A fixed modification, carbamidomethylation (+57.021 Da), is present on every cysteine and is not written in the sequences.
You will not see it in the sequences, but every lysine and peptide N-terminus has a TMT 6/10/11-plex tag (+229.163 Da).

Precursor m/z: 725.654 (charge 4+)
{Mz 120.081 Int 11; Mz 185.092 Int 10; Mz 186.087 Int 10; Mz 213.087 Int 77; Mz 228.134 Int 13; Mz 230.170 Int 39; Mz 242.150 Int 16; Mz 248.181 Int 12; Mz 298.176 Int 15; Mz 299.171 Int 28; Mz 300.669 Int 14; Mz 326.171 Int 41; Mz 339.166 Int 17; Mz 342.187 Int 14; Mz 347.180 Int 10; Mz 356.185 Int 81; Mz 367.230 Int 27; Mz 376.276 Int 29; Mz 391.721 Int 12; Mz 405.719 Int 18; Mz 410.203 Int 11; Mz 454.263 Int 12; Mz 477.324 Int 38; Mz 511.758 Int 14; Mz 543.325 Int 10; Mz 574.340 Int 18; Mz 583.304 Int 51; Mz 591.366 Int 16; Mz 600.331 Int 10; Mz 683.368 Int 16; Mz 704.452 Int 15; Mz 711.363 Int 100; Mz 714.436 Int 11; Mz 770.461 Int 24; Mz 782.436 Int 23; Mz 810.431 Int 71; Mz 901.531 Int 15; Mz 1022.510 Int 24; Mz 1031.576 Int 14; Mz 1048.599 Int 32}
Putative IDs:
  HSEQVPDILQLNAIFNM(ox)LNTK	highly likely
Observed mass: 2898.587 Da
Ion assignments: {"711.36": "b4", "356.19": "b4²⁺", "213.09": "int PD", "810.43": "b5", "583.30": "b3", "326.17": "int PDI", "230.17": "intact tag", "477.32": "y2", "1048.60": "y7-CH4SO", "376.28": "y1", "299.17": "int LNA", "367.23": "b1", "1022.51": "b7", "782.44": "a5", "405.72": "b5²⁺", "574.34": "y3-NH3", "591.37": "y3", "242.15": "int LQ", "683.37": "a4", "901.53": "y6-CH4SO", "704.45": "y4", "511.76": "b7²⁺", "228.13": "int QV", "454.26": "b2", "120.08": "Imm-F", "186.09": "int NA", "185.09": "int PD-CO", "347.18": "b4-H2O²⁺"}

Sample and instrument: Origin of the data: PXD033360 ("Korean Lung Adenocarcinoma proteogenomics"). This sample is of Homo sapiens origin. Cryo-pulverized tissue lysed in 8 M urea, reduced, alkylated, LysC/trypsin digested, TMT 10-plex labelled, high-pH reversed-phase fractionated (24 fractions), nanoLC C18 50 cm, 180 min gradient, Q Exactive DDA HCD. Sample details: material: lung tissue; clinical group: never-smoker lung adenocarcinoma without EGFR or ALK alteration; extract: tryptic peptides, high-pH reversed-phase fraction, global proteome; fraction: 20. Enzyme used for proteolysis: trypsin. Instrument: Q Exactive (fragmentation by HCD).